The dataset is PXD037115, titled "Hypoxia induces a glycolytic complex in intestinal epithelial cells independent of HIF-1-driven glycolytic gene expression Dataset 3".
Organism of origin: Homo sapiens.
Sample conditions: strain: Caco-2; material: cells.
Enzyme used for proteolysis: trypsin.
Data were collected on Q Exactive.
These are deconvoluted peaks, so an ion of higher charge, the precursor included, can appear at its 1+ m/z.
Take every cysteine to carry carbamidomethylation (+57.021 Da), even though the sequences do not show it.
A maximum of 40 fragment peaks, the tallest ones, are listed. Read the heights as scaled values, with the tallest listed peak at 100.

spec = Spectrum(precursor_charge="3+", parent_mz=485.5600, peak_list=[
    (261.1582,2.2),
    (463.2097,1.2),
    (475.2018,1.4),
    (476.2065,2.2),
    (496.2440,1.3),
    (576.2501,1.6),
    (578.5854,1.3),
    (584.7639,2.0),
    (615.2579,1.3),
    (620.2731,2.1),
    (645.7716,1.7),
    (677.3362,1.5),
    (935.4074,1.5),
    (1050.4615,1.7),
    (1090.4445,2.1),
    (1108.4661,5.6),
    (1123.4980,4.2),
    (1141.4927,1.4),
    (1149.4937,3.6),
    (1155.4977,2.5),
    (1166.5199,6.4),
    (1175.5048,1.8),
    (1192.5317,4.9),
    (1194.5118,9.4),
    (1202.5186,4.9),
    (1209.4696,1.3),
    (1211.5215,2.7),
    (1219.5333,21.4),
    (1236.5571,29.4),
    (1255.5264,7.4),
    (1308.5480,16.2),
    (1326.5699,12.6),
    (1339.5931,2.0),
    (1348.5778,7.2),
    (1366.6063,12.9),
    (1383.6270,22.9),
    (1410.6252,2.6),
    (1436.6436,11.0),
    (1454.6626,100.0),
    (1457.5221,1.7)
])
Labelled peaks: none
ID: unidentified